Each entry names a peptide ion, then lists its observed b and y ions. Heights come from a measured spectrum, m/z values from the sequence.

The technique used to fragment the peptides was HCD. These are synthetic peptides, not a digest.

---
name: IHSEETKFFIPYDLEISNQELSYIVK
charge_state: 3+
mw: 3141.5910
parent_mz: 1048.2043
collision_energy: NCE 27
mz: [147.113, 246.181, 251.150, 338.182, 359.265, 467.225, 522.329, 547.298, 560.277, 596.267, 609.361, 616.819, 665.346, 697.315, 722.445, 746.877, 804.391, 825.410, 851.487, 860.933, 925.454, 955.991, 972.479, 979.546, 981.996, 1012.533, 1093.589, 1119.547, 1146.563, 1180.621, 1232.631, 1267.626, 1293.705, 1311.142, 1422.747, 1446.731, 1535.832, 1607.774, 1650.859, 1910.975]
intensity: [16, 23, 83, 8, 19, 6, 16, 3, 13, 9, 29, 12, 4, 10, 18, 4, 27, 14, 21, 17, 37, 30, 10, 17, 13, 6, 32, 26, 4, 93, 100, 3, 44, 3, 25, 4, 8, 3, 5, 12]
annotation: ["y1", "y2", "b2", "b3", "y3", "b4", "y4", "y9(2+)", "b9(2+)", "b5", "y5", "b10(2+)", "b11(2+)", "b6", "y6", "b12(2+)", "b13(2+)", "b7", "y7", "b14(2+)", "b15(2+)", "y16(2+)", "b8", "y8", "b16(2+)", "y17(2+)", "y9", "b9", "b19(2+)", "y10", "b10", "b21(2+)", "y11", "b22(2+)", "y12", "y24(2+)", "y13", "b13", "y14", "y16"]

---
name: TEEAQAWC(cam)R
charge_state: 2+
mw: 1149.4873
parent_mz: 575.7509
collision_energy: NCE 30
mz: [175.119, 231.098, 335.150, 360.140, 360.666, 431.177, 521.229, 559.236, 592.266, 630.273, 720.325, 791.362, 920.404, 1049.447]
intensity: [17, 87, 23, 30, 1, 10, 41, 2, 67, 3, 51, 64, 100, 4]
annotation: ["y1", "b2", "y2", "b3", "y5(2+)", "b4", "y3", "b5", "y4", "b6", "y5", "y6", "y7", "y8"]

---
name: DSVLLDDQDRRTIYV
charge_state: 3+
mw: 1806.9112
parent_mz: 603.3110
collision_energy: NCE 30
mz: [203.066, 281.150, 302.135, 404.245, 415.219, 525.788, 583.302, 640.815, 697.357, 753.899, 803.433, 807.484, 845.923]
intensity: [8, 2, 8, 5, 3, 8, 11, 21, 62, 100, 28, 3, 1]
annotation: ["b2", "y2", "b3", "y6(2+)", "b4", "y8(2+)", "y9(2+)", "y10(2+)", "y11(2+)", "y12(2+)", "y13(2+)", "y6", "b14(2+)"]

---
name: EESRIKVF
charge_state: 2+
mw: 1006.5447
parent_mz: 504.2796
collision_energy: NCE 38
mz: [166.086, 259.092, 265.155, 372.206, 375.237, 393.250, 421.740, 502.226, 615.310, 662.435, 743.405, 749.467, 842.473, 878.509]
intensity: [46, 5, 14, 2, 4, 4, 28, 27, 12, 2, 100, 24, 11, 9]
annotation: ["y1", "b2", "y2", "b6(2+)", "y6(2+)", "y3", "b7(2+)", "b4", "b5", "y5", "b6", "y6", "b7", "y7"]

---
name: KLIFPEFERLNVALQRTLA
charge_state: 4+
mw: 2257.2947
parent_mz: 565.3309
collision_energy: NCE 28
mz: [203.139, 242.186, 294.677, 300.199, 351.219, 355.270, 364.721, 386.737, 438.255, 460.288, 463.263, 496.285, 502.339, 519.964, 580.827, 586.328, 588.346, 599.392, 635.351, 637.369, 652.379, 686.062, 692.407, 694.390, 701.430, 723.756, 728.434, 743.924, 765.941, 772.468, 779.443, 830.462, 835.985, 878.989]
intensity: [4, 2, 2, 2, 12, 7, 4, 2, 1, 11, 8, 4, 21, 1, 1, 5, 60, 3, 1, 8, 6, 17, 7, 89, 83, 23, 7, 100, 28, 15, 57, 5, 4, 2]
annotation: ["y2", "b2", "y5(2+)", "b5(2+)", "y6(2+)", "b3", "b6(2+)", "y7(2+)", "b7(2+)", "y4", "b11(3+)", "b12(3+)", "b4", "b13(3+)", "b9(2+)", "y15(3+)", "y5", "b5", "y16(3+)", "b10(2+)", "b16(3+)", "b17(3+)", "y12(2+)", "b11(2+)", "y6", "b18(3+)", "b6", "b12(2+)", "y13(2+)", "y7", "b13(2+)", "y14(2+)", "b14(2+)", "y15(2+)"]

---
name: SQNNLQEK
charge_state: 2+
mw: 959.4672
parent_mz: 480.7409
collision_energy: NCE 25
mz: [147.113, 216.098, 276.155, 330.141, 404.214, 437.225, 444.184, 517.298, 557.268, 631.341, 685.326, 745.384]
intensity: [9, 56, 11, 3, 11, 7, 3, 13, 5, 16, 2, 100]
annotation: ["y1", "b2", "y2", "b3", "y3", "y7(2+)", "b4", "y4", "b5", "y5", "b6", "y6"]

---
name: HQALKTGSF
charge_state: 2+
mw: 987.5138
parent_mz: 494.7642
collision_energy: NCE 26
mz: [166.086, 253.118, 266.125, 411.187, 412.225, 426.235, 450.246, 539.282, 578.341, 652.366, 723.404, 851.462]
intensity: [33, 7, 73, 7, 20, 7, 13, 13, 7, 13, 100, 53]
annotation: ["y1", "y2", "b2", "y4", "b8(2+)", "y8(2+)", "b4", "y5", "b5", "y6", "y7", "y8"]

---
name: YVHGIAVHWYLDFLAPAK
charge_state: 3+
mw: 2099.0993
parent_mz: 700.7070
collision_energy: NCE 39
mz: [147.113, 218.150, 229.113, 263.139, 315.203, 386.240, 400.198, 439.238, 457.219, 499.324, 532.277, 570.303, 613.809, 641.341, 670.351, 680.856, 727.864, 740.409, 761.419, 874.503, 877.468, 1037.567, 1063.547, 1223.646, 1454.722]
intensity: [40, 28, 2, 3, 100, 27, 21, 10, 12, 4, 9, 11, 3, 19, 6, 1, 12, 17, 5, 5, 8, 5, 1, 2, 1]
annotation: ["y1", "y2", "b4(2+)", "b2", "y3", "y4", "b3", "b8(2+)", "b4", "y5", "b9(2+)", "b5", "b10(2+)", "b6", "b11(2+)", "y11(2+)", "b12(2+)", "b7", "y7", "y8", "b8", "y9", "b9", "y10", "b12"]

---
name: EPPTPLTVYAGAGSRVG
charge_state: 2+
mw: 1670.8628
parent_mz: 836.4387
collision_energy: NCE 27
mz: [227.103, 324.155, 331.209, 418.241, 425.203, 475.262, 546.299, 603.321, 624.341, 674.358, 674.865, 723.391, 736.388, 771.917, 835.456, 837.421, 936.490, 1037.537, 1069.556, 1150.621, 1247.674, 1348.722, 1445.775]
intensity: [11, 3, 3, 4, 8, 18, 8, 40, 49, 35, 2, 20, 3, 56, 3, 84, 40, 67, 2, 11, 100, 10, 39]
annotation: ["b2", "b3", "y3", "y4", "b4", "y5", "y6", "y7", "y13(2+)", "y8", "y14(2+)", "y15(2+)", "b7", "y16(2+)", "b8", "y9", "y10", "y11", "b10", "y12", "y13", "y14", "y15"]

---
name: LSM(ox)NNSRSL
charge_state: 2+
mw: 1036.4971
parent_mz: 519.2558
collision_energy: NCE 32
mz: [132.102, 201.123, 219.134, 348.159, 375.235, 410.193, 419.198, 453.709, 462.202, 462.267, 462.714, 576.310, 690.353, 819.378, 837.388, 906.410, 924.420]
intensity: [4, 16, 8, 2, 10, 3, 17, 4, 1, 31, 20, 33, 100, 2, 34, 8, 50]
annotation: ["y1", "b2", "y2", "b3", "y3", "b7(2+)", "y7(2+)", "b8(2+)", "b4", "y4", "y8(2+)", "y5", "y6", "b7", "y7", "b8", "y8"]

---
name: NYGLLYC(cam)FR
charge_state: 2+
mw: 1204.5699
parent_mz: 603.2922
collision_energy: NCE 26
mz: [175.119, 278.114, 322.187, 335.135, 379.686, 448.219, 482.218, 546.271, 561.303, 645.281, 758.365, 871.449, 928.471, 1091.534]
intensity: [3, 39, 3, 36, 1, 12, 12, 3, 3, 49, 61, 18, 100, 1]
annotation: ["y1", "b2", "y2", "b3", "y5(2+)", "b4", "y3", "y8(2+)", "b5", "y4", "y5", "y6", "y7", "y8"]

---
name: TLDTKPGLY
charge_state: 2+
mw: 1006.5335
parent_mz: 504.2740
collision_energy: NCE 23
mz: [182.081, 215.139, 330.166, 431.214, 449.239, 453.750, 577.334, 678.382, 793.409, 826.467, 906.493]
intensity: [7, 49, 7, 2, 10, 5, 3, 13, 100, 5, 3]
annotation: ["y1", "b2", "b3", "b4", "y4", "y8(2+)", "y5", "y6", "y7", "b8", "y8"]

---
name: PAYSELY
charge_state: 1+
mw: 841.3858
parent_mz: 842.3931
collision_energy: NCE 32
mz: [169.097, 182.081, 295.165, 332.160, 419.193, 511.240, 548.235, 661.319]
intensity: [100, 8, 11, 60, 31, 1, 57, 21]
annotation: ["b2", "y1", "y2", "b3", "b4", "y4", "b5", "b6"]

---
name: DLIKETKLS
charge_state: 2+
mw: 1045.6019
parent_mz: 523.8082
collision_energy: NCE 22
mz: [106.050, 219.134, 229.118, 342.202, 347.229, 353.211, 409.753, 414.745, 448.277, 466.295, 471.287, 577.319, 599.340, 700.388, 705.414, 818.498, 828.483]
intensity: [3, 26, 31, 12, 3, 4, 23, 6, 10, 14, 100, 13, 9, 10, 30, 18, 41]
annotation: ["y1", "y2", "b2", "b3", "y3", "y6(2+)", "y7(2+)", "b7(2+)", "y4", "y8(2+)", "b8(2+)", "y5", "b5", "b6", "y6", "y7", "b7"]